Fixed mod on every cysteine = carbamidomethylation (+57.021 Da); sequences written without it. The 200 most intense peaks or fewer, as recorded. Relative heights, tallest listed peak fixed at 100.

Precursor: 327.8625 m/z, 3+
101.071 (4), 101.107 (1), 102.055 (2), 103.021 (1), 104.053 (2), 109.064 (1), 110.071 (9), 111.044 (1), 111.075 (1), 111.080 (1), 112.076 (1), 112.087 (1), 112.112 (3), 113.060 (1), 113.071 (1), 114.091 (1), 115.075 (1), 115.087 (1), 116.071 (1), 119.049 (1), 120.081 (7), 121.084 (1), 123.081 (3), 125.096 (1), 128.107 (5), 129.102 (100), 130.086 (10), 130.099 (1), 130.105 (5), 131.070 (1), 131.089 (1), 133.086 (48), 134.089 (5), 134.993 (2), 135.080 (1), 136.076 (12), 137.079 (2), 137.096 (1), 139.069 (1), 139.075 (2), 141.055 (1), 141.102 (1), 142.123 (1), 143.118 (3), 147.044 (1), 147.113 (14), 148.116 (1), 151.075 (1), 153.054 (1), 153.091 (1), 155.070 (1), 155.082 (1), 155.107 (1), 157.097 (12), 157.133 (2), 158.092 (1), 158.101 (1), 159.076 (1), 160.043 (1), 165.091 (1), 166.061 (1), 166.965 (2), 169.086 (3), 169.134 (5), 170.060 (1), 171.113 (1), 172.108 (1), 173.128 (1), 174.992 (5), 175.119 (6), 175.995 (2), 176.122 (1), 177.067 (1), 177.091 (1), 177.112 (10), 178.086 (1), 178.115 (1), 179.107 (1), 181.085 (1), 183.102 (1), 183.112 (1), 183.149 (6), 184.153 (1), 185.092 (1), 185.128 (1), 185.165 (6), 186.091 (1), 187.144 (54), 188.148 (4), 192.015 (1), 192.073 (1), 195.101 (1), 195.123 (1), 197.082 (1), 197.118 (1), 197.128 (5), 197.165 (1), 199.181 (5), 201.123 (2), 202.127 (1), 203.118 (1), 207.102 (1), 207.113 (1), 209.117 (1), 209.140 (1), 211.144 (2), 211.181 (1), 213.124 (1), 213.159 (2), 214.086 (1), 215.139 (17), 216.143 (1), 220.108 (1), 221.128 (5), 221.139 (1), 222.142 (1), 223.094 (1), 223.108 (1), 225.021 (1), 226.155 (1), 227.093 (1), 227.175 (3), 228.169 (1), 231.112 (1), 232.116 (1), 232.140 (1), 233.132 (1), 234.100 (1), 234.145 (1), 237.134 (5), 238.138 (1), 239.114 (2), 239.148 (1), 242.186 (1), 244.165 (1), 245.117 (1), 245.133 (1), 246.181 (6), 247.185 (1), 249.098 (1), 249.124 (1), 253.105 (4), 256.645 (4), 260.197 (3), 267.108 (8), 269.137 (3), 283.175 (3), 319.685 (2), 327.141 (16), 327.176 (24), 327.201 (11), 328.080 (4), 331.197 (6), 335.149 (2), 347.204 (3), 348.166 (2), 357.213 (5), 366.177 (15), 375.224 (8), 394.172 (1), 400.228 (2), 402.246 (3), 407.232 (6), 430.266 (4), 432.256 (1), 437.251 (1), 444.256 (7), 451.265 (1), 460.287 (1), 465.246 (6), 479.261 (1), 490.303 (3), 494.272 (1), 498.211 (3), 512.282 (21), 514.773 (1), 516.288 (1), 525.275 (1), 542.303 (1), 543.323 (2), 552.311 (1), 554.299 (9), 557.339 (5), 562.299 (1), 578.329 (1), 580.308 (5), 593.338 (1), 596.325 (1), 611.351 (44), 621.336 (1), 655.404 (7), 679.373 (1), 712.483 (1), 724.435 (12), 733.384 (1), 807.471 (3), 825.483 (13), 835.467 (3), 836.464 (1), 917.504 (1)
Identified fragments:
- 147.113: y1
- 246.181: y2
- 375.224: y3
- 512.282: y4
- 256.645: y4^2
- 611.351: y5
- 724.435: y6
- 825.483: y7
- 157.097: b2
- 835.467: b8
- 130.086: y1-NH3
- 228.169: y2-H2O
- 357.213: y3-H2O
- 494.272: y4-H2O
- 593.338: y5-H2O
- 807.471: y7-H2O
- 129.102: a2
- 173.128: int. VT-CO
- 183.112: int. VT-H2O
- 185.165: int. LV-CO
- 187.144: int. TL-CO
- 197.128: int. TL-H2O
- 201.123: int. VT
- 209.140: int. VH-CO
- 213.159: int. LV
- 215.139: int. TL
- 237.134: int. VH
- 239.114: int. HE-CO
- 249.098: int. HE-H2O
- 267.108: int. HE
- 348.166: int. VHE-H2O
- 366.177: int. VHE
- 451.265: int. TLVH
- 465.246: int. VHEV
- 479.261: int. LVHE
- 101.107: imm. K
- 102.055: imm. E
- 110.071: imm. H
- 111.075: imm. H 13C
- 130.105: a2 13C
- 148.116: y1 13C
- 158.101: b2 13C
- 188.148: int. TL-CO 13C
- 202.127: int. VT 13C
- 216.143: int. TL 13C
- 238.138: int. VH 13C
- 247.185: y2 13C
- 836.464: b8 13C
ID: GVTLVHEVK
ID confidence: confident, 99%
Modified residues: none | Calculated monoisotopic mass: 980.5655 Da | Error: +0.2 ppm | Share of listed intensity explained: 54% | Cleavages seen: 7 of 8 | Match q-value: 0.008 | Order not fixed by the main ion series: G1-V2

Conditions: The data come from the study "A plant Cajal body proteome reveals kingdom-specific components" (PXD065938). Sampled organism(s): Nicotiana benthamiana. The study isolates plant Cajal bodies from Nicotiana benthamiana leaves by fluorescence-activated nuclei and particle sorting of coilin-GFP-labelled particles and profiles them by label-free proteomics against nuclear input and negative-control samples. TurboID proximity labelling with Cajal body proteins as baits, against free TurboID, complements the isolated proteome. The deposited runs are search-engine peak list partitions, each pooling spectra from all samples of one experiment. The proteins had been digested by trypsin. Fragments with a clear isotope pattern were recalculated as singly charged ions.